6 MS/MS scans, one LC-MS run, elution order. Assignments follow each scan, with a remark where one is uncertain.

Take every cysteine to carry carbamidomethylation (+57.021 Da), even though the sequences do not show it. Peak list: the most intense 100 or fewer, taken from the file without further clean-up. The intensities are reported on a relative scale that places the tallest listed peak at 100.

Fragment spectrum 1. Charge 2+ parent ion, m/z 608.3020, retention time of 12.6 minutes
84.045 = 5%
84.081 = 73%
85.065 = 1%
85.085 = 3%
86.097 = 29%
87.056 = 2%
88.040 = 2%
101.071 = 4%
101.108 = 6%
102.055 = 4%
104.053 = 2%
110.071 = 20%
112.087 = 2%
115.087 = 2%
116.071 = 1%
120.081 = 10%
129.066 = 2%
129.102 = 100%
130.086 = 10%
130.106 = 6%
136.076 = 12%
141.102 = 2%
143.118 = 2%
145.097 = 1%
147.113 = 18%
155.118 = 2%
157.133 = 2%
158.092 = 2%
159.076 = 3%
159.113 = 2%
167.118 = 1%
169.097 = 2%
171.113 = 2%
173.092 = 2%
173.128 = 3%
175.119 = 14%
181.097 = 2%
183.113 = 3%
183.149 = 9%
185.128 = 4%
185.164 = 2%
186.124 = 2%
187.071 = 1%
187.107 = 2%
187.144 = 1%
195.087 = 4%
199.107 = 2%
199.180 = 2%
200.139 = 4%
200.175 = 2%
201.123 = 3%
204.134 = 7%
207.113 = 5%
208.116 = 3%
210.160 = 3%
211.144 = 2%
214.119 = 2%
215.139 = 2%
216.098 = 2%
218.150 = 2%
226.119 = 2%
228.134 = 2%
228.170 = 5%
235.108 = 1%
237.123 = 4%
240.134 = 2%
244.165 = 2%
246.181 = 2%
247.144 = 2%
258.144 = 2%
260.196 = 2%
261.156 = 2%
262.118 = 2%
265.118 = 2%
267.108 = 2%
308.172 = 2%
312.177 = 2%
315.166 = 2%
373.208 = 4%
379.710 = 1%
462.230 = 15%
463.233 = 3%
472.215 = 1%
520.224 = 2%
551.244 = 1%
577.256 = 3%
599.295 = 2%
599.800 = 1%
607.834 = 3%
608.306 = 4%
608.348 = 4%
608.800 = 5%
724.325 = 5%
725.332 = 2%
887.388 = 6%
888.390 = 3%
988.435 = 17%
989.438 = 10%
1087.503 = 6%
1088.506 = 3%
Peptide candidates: {"KVTYFDGTER": 0.90}
Neutral mass: 1214.589 Da
Interpreted peaks: immonium K-NH3 (84.08); y8 (988.44); y4 (462.23); y1 (175.12); immonium Y (136.08); immonium F (120.08); y8 isotope (989.44); a1 (101.11); y9 (1087.50); y7 (887.39); y6 (724.33); b2 (228.17); immonium E-H2O (84.05); precursor++ (608.31); immonium E (102.06); y5 (577.26); immonium K-NH3 isotope (85.09); y9 isotope (1088.51); y4 isotope (463.23); b2-H2O (210.16); y7 isotope (888.39); immonium R-NH3 (112.09); y6 isotope (725.33); a2 (200.18); b2-NH3 (211.14); y1-NH3 (158.09); immonium D (88.04); precursor-H2O++ (599.30); precursor-H2O++ isotope (599.80)

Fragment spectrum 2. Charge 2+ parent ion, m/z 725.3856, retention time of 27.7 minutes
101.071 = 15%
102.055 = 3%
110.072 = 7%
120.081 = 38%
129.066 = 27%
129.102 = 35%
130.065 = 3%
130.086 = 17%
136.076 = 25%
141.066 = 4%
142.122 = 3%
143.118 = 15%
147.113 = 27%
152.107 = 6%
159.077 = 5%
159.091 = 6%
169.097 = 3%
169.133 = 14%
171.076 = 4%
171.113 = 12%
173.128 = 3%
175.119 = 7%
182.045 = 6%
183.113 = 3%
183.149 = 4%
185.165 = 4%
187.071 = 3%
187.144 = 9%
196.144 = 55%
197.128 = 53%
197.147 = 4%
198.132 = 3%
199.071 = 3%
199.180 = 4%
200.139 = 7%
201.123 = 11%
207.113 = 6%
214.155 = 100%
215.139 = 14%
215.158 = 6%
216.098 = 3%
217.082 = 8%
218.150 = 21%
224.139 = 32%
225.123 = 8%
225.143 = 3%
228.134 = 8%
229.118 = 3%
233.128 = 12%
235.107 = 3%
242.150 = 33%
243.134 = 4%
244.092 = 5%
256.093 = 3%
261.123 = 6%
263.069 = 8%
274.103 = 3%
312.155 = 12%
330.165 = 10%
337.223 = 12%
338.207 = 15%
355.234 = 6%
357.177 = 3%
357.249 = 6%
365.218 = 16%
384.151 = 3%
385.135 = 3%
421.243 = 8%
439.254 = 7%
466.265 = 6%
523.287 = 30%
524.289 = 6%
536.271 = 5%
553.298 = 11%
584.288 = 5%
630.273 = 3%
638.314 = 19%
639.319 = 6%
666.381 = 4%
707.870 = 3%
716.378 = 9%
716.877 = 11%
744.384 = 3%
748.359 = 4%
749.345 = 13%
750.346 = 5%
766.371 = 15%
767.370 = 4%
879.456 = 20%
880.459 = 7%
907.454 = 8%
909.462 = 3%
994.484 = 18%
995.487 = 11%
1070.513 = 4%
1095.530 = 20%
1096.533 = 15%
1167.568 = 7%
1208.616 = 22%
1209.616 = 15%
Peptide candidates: {"QIIESIQGM(+15.99)MRK": 0.65, "QIIESIQGMM(+15.99)RK": 0.20}
Same sequence; the site is what is uncertain.
Neutral mass: 1448.757 Da
Interpreted peaks for the first candidate: a2 (214.16); y1-H2O (129.10); b2 (242.15); b2-H2O (224.14); y1 (147.11); y10 (1208.62); y9 (1095.53); y7 (879.46); y5 (638.31); y1-NH3 (130.09); y6 (766.37); y10 isotope (1209.62); b3-NH3 (338.21); y9 isotope (1096.53); a1 (101.07); y6-NH3 (749.35); b3-H2O (337.22); int. IES-H2O (312.16); precursor-NH3++ (716.88); b5-H2O (553.30); int. IES (330.17); precursor-H2O++ (716.38); b2-NH3 (225.12); y7 isotope (880.46); y5 isotope (639.32); a2 isotope (215.16); b4-H2O (466.27); b3 (355.23); y6-NH3 isotope (750.35); y6 isotope (767.37); b6-H2O (666.38); immonium E (102.06); b2-H2O isotope (225.14)

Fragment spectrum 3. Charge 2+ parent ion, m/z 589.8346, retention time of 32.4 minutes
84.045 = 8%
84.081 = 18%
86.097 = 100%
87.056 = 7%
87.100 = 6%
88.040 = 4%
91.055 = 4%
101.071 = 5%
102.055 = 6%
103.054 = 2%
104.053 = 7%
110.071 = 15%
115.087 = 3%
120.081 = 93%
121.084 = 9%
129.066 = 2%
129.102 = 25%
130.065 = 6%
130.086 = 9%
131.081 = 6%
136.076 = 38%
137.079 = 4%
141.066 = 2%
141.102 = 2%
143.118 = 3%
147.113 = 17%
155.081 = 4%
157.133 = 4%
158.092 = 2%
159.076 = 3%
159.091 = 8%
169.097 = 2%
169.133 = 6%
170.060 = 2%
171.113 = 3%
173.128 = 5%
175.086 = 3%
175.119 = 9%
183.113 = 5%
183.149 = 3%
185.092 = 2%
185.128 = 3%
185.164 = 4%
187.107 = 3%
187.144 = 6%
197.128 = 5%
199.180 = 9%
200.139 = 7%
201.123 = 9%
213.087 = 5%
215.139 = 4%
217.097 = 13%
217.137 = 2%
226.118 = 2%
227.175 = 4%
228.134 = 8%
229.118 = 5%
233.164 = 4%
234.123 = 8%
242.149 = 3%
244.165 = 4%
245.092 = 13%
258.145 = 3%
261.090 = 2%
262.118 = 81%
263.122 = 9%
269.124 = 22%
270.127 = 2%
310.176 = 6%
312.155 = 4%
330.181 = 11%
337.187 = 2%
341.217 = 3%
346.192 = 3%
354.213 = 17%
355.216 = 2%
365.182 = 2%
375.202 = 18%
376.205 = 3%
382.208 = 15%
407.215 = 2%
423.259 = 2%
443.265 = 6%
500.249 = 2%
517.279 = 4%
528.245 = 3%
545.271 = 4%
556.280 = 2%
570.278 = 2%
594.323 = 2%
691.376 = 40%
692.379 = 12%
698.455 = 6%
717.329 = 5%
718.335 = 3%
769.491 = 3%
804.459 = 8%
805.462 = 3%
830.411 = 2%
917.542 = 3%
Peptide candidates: {"FNLLPGNIYK": 0.95}
Neutral mass: 1177.655 Da
Interpreted peaks: immonium L/I (86.10); immonium F (120.08); b2 (262.12); y6 (691.38); immonium Y (136.08); y1-H2O (129.10); int. PGN (269.12); immonium K-NH3 (84.08); b3 (375.20); y1 (147.11); int. LPGN (382.21); b2-NH3 (245.09); y6 isotope (692.38); y1-NH3 (130.09); int. LL-CO (199.18); b2 isotope (263.12); immonium F isotope (121.08); int. NL (228.13); y7 (804.46); a2 (234.12); immonium N (87.06); int. NL-CO (200.14); y2 (310.18); immonium L/I isotope (87.10); int. LL (227.18); int. PG (155.08); immonium Y isotope (137.08); int. PGNIY (545.27); b3 isotope (376.21); y8 (917.54); int. NLL (341.22); y6++ (346.19); y7 isotope (805.46); y3 (423.26); int. PGN isotope (270.13); y5 (594.32)

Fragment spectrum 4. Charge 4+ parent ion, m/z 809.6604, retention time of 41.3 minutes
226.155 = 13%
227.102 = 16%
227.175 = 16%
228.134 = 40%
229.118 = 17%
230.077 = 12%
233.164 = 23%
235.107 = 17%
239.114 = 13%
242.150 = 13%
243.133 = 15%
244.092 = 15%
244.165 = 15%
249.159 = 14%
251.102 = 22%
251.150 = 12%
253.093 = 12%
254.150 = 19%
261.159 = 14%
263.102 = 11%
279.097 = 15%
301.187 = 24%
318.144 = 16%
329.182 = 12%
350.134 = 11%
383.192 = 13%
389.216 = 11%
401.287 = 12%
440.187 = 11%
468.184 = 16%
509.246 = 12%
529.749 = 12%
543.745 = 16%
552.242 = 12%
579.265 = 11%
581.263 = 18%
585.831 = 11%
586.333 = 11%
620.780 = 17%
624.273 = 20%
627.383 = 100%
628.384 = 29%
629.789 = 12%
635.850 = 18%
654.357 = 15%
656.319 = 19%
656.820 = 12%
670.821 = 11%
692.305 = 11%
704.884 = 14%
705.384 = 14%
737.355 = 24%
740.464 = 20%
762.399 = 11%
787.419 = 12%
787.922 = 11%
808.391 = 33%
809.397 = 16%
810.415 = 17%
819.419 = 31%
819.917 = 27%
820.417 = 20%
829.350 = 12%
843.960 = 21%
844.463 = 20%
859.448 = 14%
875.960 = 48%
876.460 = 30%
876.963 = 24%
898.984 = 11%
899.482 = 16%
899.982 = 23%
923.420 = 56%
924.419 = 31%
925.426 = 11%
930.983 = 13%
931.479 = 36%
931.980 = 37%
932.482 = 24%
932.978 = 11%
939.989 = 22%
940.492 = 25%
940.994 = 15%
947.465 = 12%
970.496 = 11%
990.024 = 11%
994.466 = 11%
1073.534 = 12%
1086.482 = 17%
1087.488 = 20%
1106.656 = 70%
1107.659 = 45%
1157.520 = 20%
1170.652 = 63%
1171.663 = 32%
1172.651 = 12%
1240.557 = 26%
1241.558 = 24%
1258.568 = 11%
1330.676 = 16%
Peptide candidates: no peptide assigned
Neutral mass: 3234.612 Da

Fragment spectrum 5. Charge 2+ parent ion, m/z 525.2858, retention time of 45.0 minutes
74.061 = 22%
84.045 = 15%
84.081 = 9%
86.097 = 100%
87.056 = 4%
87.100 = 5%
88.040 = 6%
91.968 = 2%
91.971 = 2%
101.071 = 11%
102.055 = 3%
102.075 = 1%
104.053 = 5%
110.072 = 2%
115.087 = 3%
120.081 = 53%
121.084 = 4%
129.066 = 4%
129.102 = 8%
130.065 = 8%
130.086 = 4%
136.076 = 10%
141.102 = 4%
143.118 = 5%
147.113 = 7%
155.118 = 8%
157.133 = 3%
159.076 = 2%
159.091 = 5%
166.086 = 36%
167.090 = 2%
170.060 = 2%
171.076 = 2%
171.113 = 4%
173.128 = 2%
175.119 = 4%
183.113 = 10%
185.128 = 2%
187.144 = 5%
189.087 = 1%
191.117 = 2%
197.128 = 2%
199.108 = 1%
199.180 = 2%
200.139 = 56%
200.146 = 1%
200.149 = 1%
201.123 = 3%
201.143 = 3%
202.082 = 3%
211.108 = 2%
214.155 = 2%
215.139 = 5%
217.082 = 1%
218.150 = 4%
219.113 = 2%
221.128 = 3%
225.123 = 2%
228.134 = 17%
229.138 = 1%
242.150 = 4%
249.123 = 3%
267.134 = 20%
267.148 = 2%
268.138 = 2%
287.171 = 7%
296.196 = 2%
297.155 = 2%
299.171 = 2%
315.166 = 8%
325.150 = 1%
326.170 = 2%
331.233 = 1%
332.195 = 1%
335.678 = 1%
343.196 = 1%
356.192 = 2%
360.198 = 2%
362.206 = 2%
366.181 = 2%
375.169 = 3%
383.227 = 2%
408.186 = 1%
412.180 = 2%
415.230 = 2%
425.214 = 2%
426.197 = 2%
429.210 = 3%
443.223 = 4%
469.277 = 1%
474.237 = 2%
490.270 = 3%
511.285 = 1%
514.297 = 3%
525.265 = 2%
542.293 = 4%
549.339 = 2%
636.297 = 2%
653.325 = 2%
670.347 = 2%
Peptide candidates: {"NISGGIQLTF": 0.90}
Neutral mass: 1048.557 Da
Interpreted peaks: immonium L/I (86.10); a2 (200.14); immonium F (120.08); y1 (166.09); immonium T (74.06); y2 (267.13); b2 (228.13); immonium Q-NH3 (84.05); immonium Q (101.07); int. IS-H2O (183.11); b3 (315.17); a3 (287.17); int. GI-CO (143.12); int. LT-CO (187.14); immonium L/I isotope (87.10); int. LT (215.14); immonium F isotope (121.08); a1 (87.06); int. IQ (242.15); int. GI (171.11); b6 (542.29); y2-H2O (249.12); b5 (429.21); int. SGG (202.08); int. IS (201.12); a6 (514.30); y4-H2O (490.27); int. LT-H2O (197.13); b2-NH3 (211.11); int. GGIQ (356.19); y1 isotope (167.09); int. IS-CO (173.13); b3-H2O (297.16); b7 (670.35); int. GIQ (299.17); b7-NH3 (653.33); int. IQ-CO (214.16); y3-H2O (362.21); b5-NH3 (412.18); y2 isotope (268.14); immonium Q isotope (102.08); b2 isotope (229.14); int. QLT (343.20)

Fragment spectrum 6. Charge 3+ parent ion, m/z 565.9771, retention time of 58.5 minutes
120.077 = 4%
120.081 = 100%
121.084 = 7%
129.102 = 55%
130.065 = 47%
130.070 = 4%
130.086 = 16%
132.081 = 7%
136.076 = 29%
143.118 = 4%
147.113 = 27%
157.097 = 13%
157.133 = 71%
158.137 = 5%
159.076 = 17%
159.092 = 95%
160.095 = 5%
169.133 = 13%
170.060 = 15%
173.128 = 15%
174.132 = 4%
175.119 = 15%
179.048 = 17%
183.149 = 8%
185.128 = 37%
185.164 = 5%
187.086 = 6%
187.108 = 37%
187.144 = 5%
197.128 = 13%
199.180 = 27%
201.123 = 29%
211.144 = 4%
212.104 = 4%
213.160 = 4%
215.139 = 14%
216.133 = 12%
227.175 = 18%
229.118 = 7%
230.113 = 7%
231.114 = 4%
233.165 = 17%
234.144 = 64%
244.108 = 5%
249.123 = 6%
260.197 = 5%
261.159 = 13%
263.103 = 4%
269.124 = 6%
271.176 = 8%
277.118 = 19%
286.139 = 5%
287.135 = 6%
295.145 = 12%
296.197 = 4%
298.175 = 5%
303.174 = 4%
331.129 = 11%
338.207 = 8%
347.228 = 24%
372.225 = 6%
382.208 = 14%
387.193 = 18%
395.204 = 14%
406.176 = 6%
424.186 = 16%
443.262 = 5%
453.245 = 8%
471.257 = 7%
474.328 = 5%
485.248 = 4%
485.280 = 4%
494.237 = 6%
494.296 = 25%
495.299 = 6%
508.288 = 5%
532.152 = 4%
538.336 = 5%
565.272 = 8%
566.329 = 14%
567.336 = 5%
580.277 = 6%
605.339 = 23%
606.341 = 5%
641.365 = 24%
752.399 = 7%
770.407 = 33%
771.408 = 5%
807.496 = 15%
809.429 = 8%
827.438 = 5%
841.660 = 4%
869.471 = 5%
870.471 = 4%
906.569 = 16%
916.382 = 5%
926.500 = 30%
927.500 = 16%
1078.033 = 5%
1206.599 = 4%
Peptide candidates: {"ALTGAGLWGVEFFLSK": 0.99}
Neutral mass: 1694.909 Da
Interpreted peaks: immonium F (120.08); immonium W (159.09); a2 (157.13); y2 (234.14); y1-H2O (129.10); b2 (185.13); b10 (926.50); int. LS (201.12); y1 (147.11); y4 (494.30); y5 (641.37); y3 (347.23); int. EF (277.12); int. TG (159.08); int. FL-CO (233.17); int. EFF (424.19); y1-NH3 (130.09); b10 isotope (927.50); int. LS-CO (173.13); int. LT (215.14); int. LT-H2O (197.13); int. GV (157.10); int. FL (261.16); y2-H2O (216.13); int. FF (295.15); b6-H2O (453.25); b9-H2O (809.43); immonium F isotope (121.08); b6 (471.26); int. TGA (230.11); int. VE (229.12); int. EFF-H2O (406.18); int. EF-CO (249.12); y4 isotope (495.30); int. TGAG (287.14); int. WG (244.11); immonium W isotope (160.10); int. LT-CO (187.14); y7 (869.47); int. GVE (286.14); b9 (827.44); a6 (443.26); a2 isotope (158.14); y7 isotope (870.47); int. TGA-H2O (212.10); int. LS-CO isotope (174.13)

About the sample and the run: The enzyme used for digestion was trypsin. For these measurements the instrument was Q Exactive and fragmentation was done by HCD.